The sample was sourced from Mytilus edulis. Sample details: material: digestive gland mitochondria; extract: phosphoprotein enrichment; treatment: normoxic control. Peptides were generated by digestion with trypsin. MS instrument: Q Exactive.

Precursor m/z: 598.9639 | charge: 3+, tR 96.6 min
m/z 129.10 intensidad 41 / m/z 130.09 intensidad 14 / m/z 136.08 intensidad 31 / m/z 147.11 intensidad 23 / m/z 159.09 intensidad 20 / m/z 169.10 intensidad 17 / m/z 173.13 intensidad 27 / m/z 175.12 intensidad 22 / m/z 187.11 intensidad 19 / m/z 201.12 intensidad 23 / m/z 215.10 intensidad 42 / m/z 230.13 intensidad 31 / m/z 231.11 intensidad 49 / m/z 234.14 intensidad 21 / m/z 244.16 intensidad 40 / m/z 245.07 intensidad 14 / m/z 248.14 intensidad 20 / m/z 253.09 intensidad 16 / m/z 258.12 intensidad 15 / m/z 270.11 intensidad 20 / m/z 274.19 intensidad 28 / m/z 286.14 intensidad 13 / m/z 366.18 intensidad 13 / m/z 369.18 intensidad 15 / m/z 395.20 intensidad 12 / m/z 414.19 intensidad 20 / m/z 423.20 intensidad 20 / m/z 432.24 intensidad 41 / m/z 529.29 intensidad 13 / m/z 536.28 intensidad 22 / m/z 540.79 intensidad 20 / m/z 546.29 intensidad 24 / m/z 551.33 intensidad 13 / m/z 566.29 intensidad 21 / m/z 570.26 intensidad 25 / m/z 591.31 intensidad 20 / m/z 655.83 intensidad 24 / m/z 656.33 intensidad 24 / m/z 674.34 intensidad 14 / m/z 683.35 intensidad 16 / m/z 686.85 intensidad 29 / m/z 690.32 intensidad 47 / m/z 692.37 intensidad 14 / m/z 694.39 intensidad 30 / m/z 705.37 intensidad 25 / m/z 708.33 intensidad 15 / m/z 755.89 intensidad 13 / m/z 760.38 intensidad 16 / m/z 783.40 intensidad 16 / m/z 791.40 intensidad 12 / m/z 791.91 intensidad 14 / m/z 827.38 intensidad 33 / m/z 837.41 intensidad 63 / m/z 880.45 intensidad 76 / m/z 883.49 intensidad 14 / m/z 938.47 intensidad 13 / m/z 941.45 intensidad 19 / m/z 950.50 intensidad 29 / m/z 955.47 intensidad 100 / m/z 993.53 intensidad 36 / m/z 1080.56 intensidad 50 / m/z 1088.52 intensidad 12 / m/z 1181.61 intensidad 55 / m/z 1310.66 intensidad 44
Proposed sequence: QFFGLDHIYQNPTSK
Assignment confidence: 99%
Mods: none
Molecular formula: C83H119N21O24
Monoisotopic mass: 1793.8737 Da
Matched intensity: 33%
Backbone bonds with an ion: 10 of 14
From protein: Heparan-alpha-glucosaminide N-acetyltransferase (MEDL_5165, A0A8S3Q2K3)
Neutral mass: 1793.870 Da
Order not fixed by the main ion series: Q1-F2, G4-D6, P12-T13
Fragment annotation:
m/z 129.10 intensidad 41 (y1-H2O+) / m/z 130.09 intensidad 14 (y1-NH3+) / m/z 136.08 intensidad 31 (immonium Y) / m/z 147.11 intensidad 23 (y1+) / m/z 159.09 intensidad 20 (?) / m/z 169.10 intensidad 17 (?) / m/z 173.13 intensidad 27 (?) / m/z 175.12 intensidad 22 (?) / m/z 187.11 intensidad 19 (?) / m/z 201.12 intensidad 23 (?) / m/z 215.10 intensidad 42 (?) / m/z 230.13 intensidad 31 (?) / m/z 231.11 intensidad 49 (?) / m/z 234.14 intensidad 21 (y2+) / m/z 244.16 intensidad 40 (?) / m/z 245.07 intensidad 14 (?) / m/z 248.14 intensidad 20 (a2+) / m/z 253.09 intensidad 16 (?) / m/z 258.12 intensidad 15 (b2-H2O+) / m/z 270.11 intensidad 20 (?) / m/z 274.19 intensidad 28 (?) / m/z 286.14 intensidad 13 (?) / m/z 366.18 intensidad 13 (int(LDH)) / m/z 369.18 intensidad 15 (?) / m/z 395.20 intensidad 12 (?) / m/z 414.19 intensidad 20 (?) / m/z 423.20 intensidad 20 (b3+) / m/z 432.24 intensidad 41 (y4+) / m/z 529.29 intensidad 13 (?) / m/z 536.28 intensidad 22 (?) / m/z 540.79 intensidad 20 (?) / m/z 546.29 intensidad 24 (y5+) / m/z 551.33 intensidad 13 (?) / m/z 566.29 intensidad 21 (?) / m/z 570.26 intensidad 25 (?) / m/z 591.31 intensidad 20 (?) / m/z 655.83 intensidad 24 (?) / m/z 656.33 intensidad 24 (y6-H2O+) / m/z 674.34 intensidad 14 (y6+) / m/z 683.35 intensidad 16 (?) / m/z 686.85 intensidad 29 (y12++) / m/z 690.32 intensidad 47 (b6-H2O+) / m/z 692.37 intensidad 14 (?) / m/z 694.39 intensidad 30 (?) / m/z 705.37 intensidad 25 (?) / m/z 708.33 intensidad 15 (b6+) / m/z 755.89 intensidad 13 (?) / m/z 760.38 intensidad 16 (y13++) / m/z 783.40 intensidad 16 (?) / m/z 791.40 intensidad 12 (?) / m/z 791.91 intensidad 14 (?) / m/z 827.38 intensidad 33 (b7-H2O+) / m/z 837.41 intensidad 63 (y7+) / m/z 880.45 intensidad 76 (?) / m/z 883.49 intensidad 14 (?) / m/z 938.47 intensidad 13 (?) / m/z 941.45 intensidad 19 (b8-NH3+) / m/z 950.50 intensidad 29 (y8+) / m/z 955.47 intensidad 100 (?) / m/z 993.53 intensidad 36 (?) / m/z 1080.56 intensidad 50 (?) / m/z 1088.52 intensidad 12 (?) / m/z 1181.61 intensidad 55 (?) / m/z 1310.66 intensidad 44 (?)
Probable second peptide in the scan: VDATVETSLGEKYEVR, 3+, precursor 599.31. Ions: 175.12 [y1+], 215.10 [b2+], 274.19 [y2+], 286.14 [b3+], 694.39 [y5+], 880.45 [y7+], 993.53 [y8+], 1080.56 [y9+], 1181.61 [y10+], 1310.66 [y11+]